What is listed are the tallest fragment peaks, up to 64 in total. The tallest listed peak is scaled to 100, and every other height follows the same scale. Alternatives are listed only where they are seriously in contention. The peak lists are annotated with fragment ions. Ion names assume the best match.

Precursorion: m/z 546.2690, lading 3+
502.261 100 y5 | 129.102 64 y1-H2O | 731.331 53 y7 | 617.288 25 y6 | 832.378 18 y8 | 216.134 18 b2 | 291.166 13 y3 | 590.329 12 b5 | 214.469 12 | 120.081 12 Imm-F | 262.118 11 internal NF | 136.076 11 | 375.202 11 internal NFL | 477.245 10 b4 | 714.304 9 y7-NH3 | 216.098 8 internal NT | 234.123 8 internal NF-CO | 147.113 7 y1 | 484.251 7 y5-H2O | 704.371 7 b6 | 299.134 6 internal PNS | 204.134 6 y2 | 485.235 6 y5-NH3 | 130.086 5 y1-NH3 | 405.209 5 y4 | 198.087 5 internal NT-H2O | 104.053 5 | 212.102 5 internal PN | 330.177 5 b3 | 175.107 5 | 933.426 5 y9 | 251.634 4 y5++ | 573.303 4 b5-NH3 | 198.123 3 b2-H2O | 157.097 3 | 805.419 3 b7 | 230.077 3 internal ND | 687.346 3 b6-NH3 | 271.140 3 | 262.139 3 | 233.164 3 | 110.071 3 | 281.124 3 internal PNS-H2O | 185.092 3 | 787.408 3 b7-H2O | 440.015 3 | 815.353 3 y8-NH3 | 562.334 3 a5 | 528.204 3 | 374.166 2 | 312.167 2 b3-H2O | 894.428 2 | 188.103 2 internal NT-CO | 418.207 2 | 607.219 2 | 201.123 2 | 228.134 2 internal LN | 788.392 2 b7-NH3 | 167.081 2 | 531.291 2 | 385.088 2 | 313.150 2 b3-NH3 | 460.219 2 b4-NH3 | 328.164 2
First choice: SKNFLNTTNDPNSGK
Estimated confidence: 0.99
Other candidates: none
Modified residues: none
Molecular formula: C68H109N21O26
Calculated mass: 1635.7853 Da
Error: -0.1 ppm
Intensity explained: 87%
Cleavages seen: 13 of 14
Protein's organism: Synechocystis sp.

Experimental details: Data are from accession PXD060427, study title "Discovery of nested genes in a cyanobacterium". Organism of origin: Synechocystis sp. PCC 6803. Experimental condition: strain: PCC 6803; material: cells; genotype: wild type with plasmid pVZ322S expressing Chr1_116115-3xFLAG; treatment: bait: Chr1_116115-3xFLAG; time: 24 h after rhamnose induction; medium: CD medium (high-density cultivation); extract: anti-FLAG co-immunoprecipitation eluate. The protease used was trypsin. Spectra from Q Exactive HF. Multiply charged fragments may be listed at their singly charged m/z, since the data were charge-deconvoluted.